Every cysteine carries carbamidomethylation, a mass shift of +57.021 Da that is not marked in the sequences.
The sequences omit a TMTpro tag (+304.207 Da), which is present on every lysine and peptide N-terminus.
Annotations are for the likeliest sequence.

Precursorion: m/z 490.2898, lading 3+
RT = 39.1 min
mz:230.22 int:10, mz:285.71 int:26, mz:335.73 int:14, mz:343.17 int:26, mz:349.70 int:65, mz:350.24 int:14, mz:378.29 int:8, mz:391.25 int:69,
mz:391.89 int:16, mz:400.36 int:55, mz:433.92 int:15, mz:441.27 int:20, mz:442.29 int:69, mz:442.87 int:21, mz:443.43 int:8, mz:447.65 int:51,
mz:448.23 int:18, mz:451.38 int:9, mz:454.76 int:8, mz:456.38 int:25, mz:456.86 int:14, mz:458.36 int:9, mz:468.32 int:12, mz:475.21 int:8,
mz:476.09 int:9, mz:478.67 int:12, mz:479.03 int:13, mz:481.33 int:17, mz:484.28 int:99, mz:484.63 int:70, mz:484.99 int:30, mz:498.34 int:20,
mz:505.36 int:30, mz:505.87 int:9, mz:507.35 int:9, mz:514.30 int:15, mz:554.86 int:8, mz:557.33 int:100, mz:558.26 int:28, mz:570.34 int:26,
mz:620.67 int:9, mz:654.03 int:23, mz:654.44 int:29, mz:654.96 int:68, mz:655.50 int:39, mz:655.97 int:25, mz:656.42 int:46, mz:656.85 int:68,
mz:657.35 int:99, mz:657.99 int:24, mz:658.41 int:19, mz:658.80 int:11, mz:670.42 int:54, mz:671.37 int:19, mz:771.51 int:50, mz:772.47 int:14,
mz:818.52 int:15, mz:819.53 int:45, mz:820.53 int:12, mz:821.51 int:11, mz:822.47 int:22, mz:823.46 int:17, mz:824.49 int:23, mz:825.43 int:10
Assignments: y5 at 557.33 | precursor-H2O³⁺ at 484.28 | b1 at 442.29 | b3²⁺ at 349.70 | b4²⁺ at 400.36 | y6 or a3 at 670.42 | y7 at 771.51 | y5 M+1 at 558.26 | b2²⁺ at 285.71 | y3 at 343.17 | b2 at 570.34 | y4 at 456.38 | y9²⁺ at 514.30 | y6²⁺ at 335.73 | b5²⁺ at 456.86 | y7 M+1 at 772.47 | b6²⁺ at 507.35 | b7-H2O²⁺ at 554.86
Sequences that fit:
- HQQTITIPAR (0.99)
Modifications: only the fixed ones
Formula: C58[13C]7H110N18[15N]2O18
Monoisotopic mass: 1467.8483 Da
Intensity explained: 38%
Bonds covered: 7 of 9
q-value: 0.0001
Order not shown by the fragments: P8-R10

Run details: The specimen is from Homo sapiens. Sample details: material: cultured cells; mixed conditions: mesothelioma patient-derived cell lines 7T, 8T, 13T and healthy primary control cells. Proteolysis: trypsin. These are CID spectra acquired on Orbitrap Fusion Lumos. Expect fragment mass errors of up to 0.5 m/z.